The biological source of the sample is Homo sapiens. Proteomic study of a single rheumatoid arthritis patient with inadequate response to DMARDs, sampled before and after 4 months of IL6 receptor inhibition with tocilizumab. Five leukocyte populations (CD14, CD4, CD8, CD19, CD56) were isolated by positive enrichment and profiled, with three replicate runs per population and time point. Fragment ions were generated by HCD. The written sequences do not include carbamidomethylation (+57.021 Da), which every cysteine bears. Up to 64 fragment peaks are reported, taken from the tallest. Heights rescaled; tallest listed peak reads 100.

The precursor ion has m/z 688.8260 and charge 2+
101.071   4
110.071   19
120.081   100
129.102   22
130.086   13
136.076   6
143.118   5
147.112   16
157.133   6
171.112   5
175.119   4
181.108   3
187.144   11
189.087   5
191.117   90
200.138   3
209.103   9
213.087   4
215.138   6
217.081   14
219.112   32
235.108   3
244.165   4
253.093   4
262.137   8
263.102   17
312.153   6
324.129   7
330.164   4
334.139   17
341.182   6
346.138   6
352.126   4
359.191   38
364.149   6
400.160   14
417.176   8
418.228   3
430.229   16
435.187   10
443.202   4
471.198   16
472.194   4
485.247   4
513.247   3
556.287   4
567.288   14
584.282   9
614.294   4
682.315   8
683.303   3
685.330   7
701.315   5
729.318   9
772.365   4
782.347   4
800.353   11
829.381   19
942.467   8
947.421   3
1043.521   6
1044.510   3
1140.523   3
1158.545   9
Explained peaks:
- 147.112: y1 +K
- 262.137: y2 +D
- 359.191: y3 +P
- 430.229: y4 +A
- 567.288: y5 +H
- 682.315: y6 +D
- 829.381: y7 +F
- 942.467: y8 +L
- 1043.521: y9 +T
- 1158.545: y10 +D
- 219.112: b2 +AF
- 334.139: b3 +D
- 435.187: b4 +T
- 947.421: b8
- 129.102: y1-H2O
- 130.086: y1-NH3
- 341.182: y3-H2O
- 1140.523: y10-H2O
- 417.176: b4-H2O
- 191.117: a2
- 181.108: internal-HA-CO
- 187.144: internal-TL-CO
- 189.087: internal-DT-CO
- 209.103: internal-HA
- 213.087: internal-PD
- 215.138: internal-TL
- 217.081: internal-DT
- 235.108: internal-FD-CO
- 253.093: internal-DH
- 263.102: internal-FD
- 312.153: internal-DTL-H2O
- 324.129: internal-DHA
- 330.164: internal-DTL
- 346.138: internal-FDT-H2O
- 364.149: internal-FDT
- 400.160: internal-FDH
- 471.198: internal-FDHA
- 513.247: internal-LFDH
- 110.071: imm(H)
- 120.081: imm(F)
Candidate peptides: {"AFDTLFDHAPDK": "near certain"}
Modified residues: none
Precursor mass error: -2.5 ppm
Share of listed intensity explained: 84%
Cleavages seen: 10 of 11
Residues the ladder does not order: A1-F2